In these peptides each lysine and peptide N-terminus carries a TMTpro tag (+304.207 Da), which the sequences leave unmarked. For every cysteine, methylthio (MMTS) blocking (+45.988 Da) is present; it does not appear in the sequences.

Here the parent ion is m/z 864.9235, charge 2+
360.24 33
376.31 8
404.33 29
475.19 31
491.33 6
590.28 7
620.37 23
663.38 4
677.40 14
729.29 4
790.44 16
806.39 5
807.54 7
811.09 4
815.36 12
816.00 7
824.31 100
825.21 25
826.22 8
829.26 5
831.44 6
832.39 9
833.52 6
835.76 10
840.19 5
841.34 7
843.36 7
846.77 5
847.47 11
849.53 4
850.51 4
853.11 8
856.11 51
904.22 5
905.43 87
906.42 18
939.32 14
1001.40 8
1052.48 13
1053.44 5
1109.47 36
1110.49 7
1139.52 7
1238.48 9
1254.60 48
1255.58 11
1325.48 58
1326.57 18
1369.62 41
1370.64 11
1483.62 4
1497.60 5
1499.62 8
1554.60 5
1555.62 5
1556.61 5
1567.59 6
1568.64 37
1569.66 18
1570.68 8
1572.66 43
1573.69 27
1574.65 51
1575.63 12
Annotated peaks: 360.24 is y3, 475.19 is y4, 590.28 is y5, 824.31 is y7, 939.32 is y8, 1052.48 is y9, 1109.47 is y10, 1238.48 is y11, 1325.48 is y12, 663.38 is y12(2+), 404.33 is b1, 491.33 is b2, 620.37 is b3, 677.40 is b4, 790.44 is b5, 905.43 is b6, 1139.52 is b8, 1254.60 is b9, 1369.62 is b10, 1483.62 is b11, 1554.60 is b12, 806.39 is y7-H2O, 376.31 is a1, 856.11 is precursor-H2O(2+), 825.21 is y7 13C, 906.42 is b6 13C, 1053.44 is y9 13C, 1110.49 is y10 13C, 1255.58 is b9 13C, 1326.57 is y12 13C, 1370.64 is b10 13C, 1555.62 is b12 13C
Top candidate: VSEGLDFSDDNAR - high
Mods: only the fixed ones | Molecular formula: C66[13C]7H114N18[15N]2O28 | Error: +2.2 ppm | Intensity explained: 67% | Backbone bonds with an ion: 11 of 12 | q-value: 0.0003 | Taxon: Homo sapiens | Precursor neutral mass: 1727.832 Da

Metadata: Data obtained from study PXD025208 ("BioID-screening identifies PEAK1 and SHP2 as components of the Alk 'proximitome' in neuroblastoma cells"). Sample source (organism): Homo sapiens. Protein digestion was performed with trypsin. Setup: Orbitrap Fusion Lumos, CID. The fragment scans are low resolution (about ±0.5 m/z).